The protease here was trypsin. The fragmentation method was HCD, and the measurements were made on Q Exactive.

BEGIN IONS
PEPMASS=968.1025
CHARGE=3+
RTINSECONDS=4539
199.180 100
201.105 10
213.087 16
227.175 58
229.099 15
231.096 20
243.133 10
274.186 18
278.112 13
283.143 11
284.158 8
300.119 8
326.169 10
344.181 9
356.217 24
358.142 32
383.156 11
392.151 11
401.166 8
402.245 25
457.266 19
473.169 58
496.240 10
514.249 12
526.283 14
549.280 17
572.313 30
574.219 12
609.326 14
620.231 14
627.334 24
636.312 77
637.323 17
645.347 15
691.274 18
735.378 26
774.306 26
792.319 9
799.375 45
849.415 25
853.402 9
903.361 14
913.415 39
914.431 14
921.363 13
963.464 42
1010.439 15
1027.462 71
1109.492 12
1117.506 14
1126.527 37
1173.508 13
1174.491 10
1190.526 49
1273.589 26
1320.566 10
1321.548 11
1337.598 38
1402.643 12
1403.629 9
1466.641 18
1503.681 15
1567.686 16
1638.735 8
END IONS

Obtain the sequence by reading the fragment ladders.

Precursor m/z 968.1025 at 3+ works out to 2901.286 Da neutral mass.

In the y series, reading runs from the C-terminus and begins at water plus a proton (19.018):
y2 274.186: +255.168 = a gap, perhaps R + V
y3 402.245: +128.059 = Q
y4 549.280: +147.035 = M(+15.99)
y5 636.312: +87.032 = S
y6 799.375: +163.063 = Y
y7 913.415: +114.040 = N
y8 1027.462: +114.047 = N
y9 1190.526: +163.064 = Y
y10 1337.598: +147.072 = F
y11 1466.641: +129.043 = E
y12 1567.686: +101.045 = T
y13 1638.735: +71.049 = A
What is left from the last y ion to MH+: 1263.56 = a stretch that the mass alone does not identify

Beginning at a proton (1.007), read the b ions from the N-terminus:
b2 227.175: +226.168 = a gap consistent with L/I + L/I
b3 356.217: +129.042 = E
b4 457.266: +101.049 = T
b6 645.347: +188.081 = a gap, perhaps G + M, or S + T
b? 1117.506: +472.159 = a stretch that the mass alone does not identify

b 1117.506 plus y 1638.735 differs from the neutral mass plus two protons by 147.06 = F

These steps get as far as <226.168>ET<188.081><472.159>FATEFYNNYSM[Oxidation]Q<255.168>, leaving the gaps open.

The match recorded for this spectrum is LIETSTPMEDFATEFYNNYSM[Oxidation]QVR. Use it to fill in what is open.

LI weighs 226.168, for the gap of 226.168.
ST weighs 188.080, for the gap of 188.081.
PMED weighs 472.163, for the gap of 472.159.
VR weighs 255.170, for the gap of 255.168.
Peptide mass: 2901.284 Da (calculated).

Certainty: confident
Fragment ions: a2 at 199.180 | int(PM-CO) at 201.105 | int(ET-H2O) at 213.087 | b2 at 227.175 | int(PM) at 229.099 | int(ET) at 231.096 | int(IE) at 243.133 | y2 at 274.186 | int(YN) at 278.112 | int(IET-H2O) at 326.169 | int(IET) at 344.181 | b3 at 356.217 | int(PME) at 358.142 | y3 at 402.245 | b4 at 457.266 | int(PMED) at 473.169 | b5-H2O at 526.283 | y4 at 549.280 | y5-CH4SO at 572.313 | b6-H2O at 627.334 | y5 at 636.312 | b6 at 645.347 | int(PMEDFA) at 691.274 | y6-CH4SO at 735.378 | y6 at 799.375 | y7-CH4SO at 849.415 | y7 at 913.415 | y8-CH4SO at 963.464 | y8-NH3 at 1010.439 | y8 at 1027.462 | b10 at 1117.506 | y9-CH4SO at 1126.527 | y9-NH3 at 1173.508 | y9 at 1190.526 | y10-CH4SO at 1273.589 | y10-NH3 at 1320.566 | y10 at 1337.598 | y11-CH4SO at 1402.643 | y11 at 1466.641 | y12-CH4SO at 1503.681 | y12 at 1567.686 | y13 at 1638.735